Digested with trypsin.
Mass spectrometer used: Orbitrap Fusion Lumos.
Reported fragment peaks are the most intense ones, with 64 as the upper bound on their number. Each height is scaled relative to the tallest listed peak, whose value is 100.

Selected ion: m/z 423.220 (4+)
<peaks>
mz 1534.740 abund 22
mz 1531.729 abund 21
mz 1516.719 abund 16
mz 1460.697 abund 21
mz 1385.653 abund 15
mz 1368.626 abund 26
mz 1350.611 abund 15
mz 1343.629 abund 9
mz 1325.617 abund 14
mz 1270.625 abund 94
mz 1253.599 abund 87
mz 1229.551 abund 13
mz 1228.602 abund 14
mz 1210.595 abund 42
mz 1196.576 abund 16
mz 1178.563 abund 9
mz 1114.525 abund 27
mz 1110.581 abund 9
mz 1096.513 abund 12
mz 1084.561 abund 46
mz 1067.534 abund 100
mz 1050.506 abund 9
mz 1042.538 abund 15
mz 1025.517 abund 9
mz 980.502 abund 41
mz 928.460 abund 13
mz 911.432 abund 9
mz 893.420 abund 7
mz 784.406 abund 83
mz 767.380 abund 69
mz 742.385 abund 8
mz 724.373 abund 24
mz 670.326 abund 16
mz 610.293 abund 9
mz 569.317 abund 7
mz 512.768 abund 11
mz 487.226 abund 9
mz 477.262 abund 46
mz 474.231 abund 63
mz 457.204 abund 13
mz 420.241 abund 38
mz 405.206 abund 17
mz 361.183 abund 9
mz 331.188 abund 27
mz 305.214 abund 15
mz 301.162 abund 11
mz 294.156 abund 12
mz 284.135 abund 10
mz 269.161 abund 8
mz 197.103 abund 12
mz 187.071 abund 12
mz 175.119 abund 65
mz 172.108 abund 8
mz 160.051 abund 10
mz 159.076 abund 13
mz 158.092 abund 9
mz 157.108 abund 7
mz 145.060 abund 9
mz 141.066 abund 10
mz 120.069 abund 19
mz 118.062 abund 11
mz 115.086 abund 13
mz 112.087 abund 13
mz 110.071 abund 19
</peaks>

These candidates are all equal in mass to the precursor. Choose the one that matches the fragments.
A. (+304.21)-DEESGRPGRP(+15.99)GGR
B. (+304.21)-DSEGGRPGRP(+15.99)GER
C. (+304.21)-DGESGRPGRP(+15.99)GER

C, which is (+304.21)-DGESGRPGRP(+15.99)GER.

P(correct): 90%
Labelled peaks: 175.12 y1+; 361.18 y3+; 474.23 y4+; 784.41 y7+; 1084.56 y10+; 405.21 y11+++; 1270.63 y12+; 420.24 b1+; 477.26 b2+; 157.11 y1-H2O+; 158.09 y1-NH3+; 457.20 y4-NH3+; 670.33 y6-NH3+; 767.38 y7-NH3+; 980.50 y9-NH3+; 1067.53 y10-NH3+; 1196.58 y11-NH3+; 1253.60 y12-NH3+; 145.06 int. SG; 159.08 int. GE-CO; 187.07 int. GE; 301.16 int. SGR; 610.29 int. PGRP(+15.99)GE; 112.09 R-NH3 immonium; 305.21 tag ion